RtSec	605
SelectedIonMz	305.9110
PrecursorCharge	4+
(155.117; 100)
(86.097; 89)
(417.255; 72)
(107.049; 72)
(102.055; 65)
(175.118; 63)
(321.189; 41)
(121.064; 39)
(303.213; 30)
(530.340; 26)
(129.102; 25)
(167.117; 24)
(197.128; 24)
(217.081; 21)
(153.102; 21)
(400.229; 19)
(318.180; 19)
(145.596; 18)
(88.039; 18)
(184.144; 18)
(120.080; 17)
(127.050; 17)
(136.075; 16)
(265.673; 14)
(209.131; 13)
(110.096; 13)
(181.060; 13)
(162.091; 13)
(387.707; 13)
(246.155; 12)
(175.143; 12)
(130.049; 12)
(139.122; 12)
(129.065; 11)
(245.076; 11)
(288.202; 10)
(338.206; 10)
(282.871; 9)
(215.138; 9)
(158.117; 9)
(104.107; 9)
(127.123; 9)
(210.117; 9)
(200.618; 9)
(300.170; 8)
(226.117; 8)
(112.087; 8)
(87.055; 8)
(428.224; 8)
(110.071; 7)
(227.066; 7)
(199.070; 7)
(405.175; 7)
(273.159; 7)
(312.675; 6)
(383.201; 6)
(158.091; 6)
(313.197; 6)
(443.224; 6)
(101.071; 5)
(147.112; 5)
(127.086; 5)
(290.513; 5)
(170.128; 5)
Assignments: y1 175.118; y2 303.213; y3 417.255; y3 2+ 209.131; y4 530.340; y4 2+ 265.673; y6 2+ 387.707; b1 155.117; b2 318.180; y1-NH3 158.091; y3-NH3 400.229; y3-NH3 2+ 200.618; y5-H2O 2+ 321.189; y7-H2O 2+ 443.224; b2-H2O 300.170; a1 127.123; internal ED-CO 217.081; internal ED-H2O 227.066; internal ED 245.076; immonium L/I 86.097; immonium N 87.055; immonium D 88.039; immonium E 102.055; immonium R-NH3 112.087; immonium Y 136.075
Call: (+26)-KYEDEINKR, 85%
Explained intensity: 57%; Precursor neutral mass: 1219.615 Da

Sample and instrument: Sample organism: Mus musculus. Experimental condition: treatment: anti-DBT antibody pull-down. Digestion was done with trypsin. Spectra were recorded on Q Exactive using HCD fragmentation.